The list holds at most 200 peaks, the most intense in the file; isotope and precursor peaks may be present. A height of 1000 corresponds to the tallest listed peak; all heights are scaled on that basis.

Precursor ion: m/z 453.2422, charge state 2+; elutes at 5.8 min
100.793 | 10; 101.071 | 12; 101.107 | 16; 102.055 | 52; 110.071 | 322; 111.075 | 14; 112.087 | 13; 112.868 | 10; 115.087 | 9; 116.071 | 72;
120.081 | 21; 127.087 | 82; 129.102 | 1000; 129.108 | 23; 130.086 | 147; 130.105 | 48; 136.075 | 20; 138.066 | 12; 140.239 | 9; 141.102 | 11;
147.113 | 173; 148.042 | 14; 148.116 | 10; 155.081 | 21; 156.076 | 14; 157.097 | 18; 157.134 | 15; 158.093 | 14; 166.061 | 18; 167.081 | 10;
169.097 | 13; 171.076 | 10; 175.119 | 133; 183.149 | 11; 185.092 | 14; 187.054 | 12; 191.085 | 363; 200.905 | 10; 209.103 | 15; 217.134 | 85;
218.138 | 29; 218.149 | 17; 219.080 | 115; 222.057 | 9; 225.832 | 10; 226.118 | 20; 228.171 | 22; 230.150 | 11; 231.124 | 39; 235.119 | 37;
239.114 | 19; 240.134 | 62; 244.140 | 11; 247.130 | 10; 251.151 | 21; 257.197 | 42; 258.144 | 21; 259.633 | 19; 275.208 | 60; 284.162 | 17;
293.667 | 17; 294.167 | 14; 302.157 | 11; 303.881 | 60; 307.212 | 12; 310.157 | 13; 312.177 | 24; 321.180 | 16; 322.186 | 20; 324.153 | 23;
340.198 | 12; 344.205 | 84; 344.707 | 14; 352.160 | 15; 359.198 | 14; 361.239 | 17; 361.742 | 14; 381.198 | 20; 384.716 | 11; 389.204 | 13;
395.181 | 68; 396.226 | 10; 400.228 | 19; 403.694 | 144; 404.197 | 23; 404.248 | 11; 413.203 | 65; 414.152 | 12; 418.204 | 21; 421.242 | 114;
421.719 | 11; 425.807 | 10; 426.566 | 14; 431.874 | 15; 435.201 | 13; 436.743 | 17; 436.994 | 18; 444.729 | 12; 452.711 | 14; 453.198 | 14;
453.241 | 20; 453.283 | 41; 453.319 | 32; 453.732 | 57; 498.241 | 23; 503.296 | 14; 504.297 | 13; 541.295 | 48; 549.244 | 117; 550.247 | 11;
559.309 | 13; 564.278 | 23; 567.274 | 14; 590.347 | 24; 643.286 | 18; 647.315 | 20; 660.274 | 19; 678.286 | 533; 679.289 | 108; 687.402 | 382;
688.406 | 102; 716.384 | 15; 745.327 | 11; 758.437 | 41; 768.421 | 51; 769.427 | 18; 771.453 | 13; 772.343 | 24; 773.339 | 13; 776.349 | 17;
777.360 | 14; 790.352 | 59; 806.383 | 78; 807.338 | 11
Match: M[Oxidation]APSVEKK (confident)
PTMs: oxidation on M1
Molecular formula: C38H68N10O13S
Precursor error: +1.2 ppm
Bonds covered: 6 of 7
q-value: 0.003
From protein: Cytoplasmic dynein 1 heavy chain 1 (DYNC1H1, Q14204)
Location: 178-185
Taxon: Homo sapiens
Measured neutral mass: 904.470 Da
Identified fragments: 101.107 [imm(K)] | 102.055 [imm(E)] | 129.102 [y1-H2O] | 130.086 [y1-NH3] | 130.105 [y1-H2O+i] | 147.113 [y1] | 148.116 [y1+i] | 155.081 [b2-CH4SO] | 191.085 [a2] | 219.080 [b2] | 257.197 [y2-H2O] | 275.208 [y2] | 284.162 [int PSV] | 344.205 [y6(2+)] | 344.707 [y6(2+)+i] | 404.248 [y3] | 413.203 [int PSVE] | 421.242 [precursor-CH4SO(2+)] | 444.729 [precursor-NH3(2+)] | 453.241 [precursor(2+)] | 541.295 [int PSVEK] | 567.274 [b6-CH4SO] | 590.347 [y5] | 687.402 [y6] | 688.406 [y6+i] | 758.437 [y7]

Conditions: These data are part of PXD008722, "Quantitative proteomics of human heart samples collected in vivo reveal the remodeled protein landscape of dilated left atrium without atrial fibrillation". The sample was prepared from Homo sapiens. Sample conditions: material: right atrium biopsy; clinical group: mitral valve regurgitation; fraction: 1. Enzyme used for proteolysis: trypsin. These are HCD spectra acquired on Q Exactive.